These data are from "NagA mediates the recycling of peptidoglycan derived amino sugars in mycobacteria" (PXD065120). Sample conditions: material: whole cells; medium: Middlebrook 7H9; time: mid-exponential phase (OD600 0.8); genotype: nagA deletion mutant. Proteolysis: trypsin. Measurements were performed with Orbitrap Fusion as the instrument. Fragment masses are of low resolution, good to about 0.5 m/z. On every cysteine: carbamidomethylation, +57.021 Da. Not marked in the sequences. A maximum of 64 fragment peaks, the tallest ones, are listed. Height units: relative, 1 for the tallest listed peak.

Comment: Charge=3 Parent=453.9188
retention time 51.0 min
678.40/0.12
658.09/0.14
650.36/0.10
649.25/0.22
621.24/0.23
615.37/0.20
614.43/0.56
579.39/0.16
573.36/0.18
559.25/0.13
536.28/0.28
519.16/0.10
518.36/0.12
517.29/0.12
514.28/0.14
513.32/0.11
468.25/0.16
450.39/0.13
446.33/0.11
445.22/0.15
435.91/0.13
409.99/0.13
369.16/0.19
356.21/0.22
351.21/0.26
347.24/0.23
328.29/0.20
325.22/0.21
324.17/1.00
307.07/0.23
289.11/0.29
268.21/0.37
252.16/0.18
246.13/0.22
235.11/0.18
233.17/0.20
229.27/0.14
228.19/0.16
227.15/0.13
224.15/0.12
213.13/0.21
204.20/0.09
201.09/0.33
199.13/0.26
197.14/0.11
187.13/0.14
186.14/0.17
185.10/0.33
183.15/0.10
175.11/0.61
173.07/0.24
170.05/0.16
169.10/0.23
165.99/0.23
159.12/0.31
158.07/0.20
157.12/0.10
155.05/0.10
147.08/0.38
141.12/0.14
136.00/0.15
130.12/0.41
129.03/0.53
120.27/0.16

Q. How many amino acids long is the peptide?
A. 12 residues long.

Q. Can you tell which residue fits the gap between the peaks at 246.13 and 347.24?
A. Difference 101.11, in line with threonine (T) (residue mass 101.05).

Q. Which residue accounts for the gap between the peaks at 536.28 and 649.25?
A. gap=112.97; residue=leucine or isoleucine (L/I); residue mass=113.08

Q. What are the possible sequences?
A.
* WHPDIPPAVTVK, 0.99

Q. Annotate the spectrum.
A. 129.03 (y(1)-H2O) | 147.08 (y(1)) | 159.12 (imm(W)) | 228.19 (y(2)-H2O) | 246.13 (y(2)) | 324.17 (b(2)) | 347.24 (y(3)) | 356.21 (y(7)++) | 446.33 (y(4)) | 517.29 (y(5)) | 536.28 (b(4)) | 614.43 (y(6)) | 615.37 (y(6) M+1) | 649.25 (b(5)) | 650.36 (b(5) M+1)

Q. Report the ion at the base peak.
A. m/z: 324.17 | Ion: b(2) | Description: the first 2 residues (WH), charge 1+

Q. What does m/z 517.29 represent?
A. It is y(5) at m/z 517.29: the last 5 residues (AVTVK), charge 1+.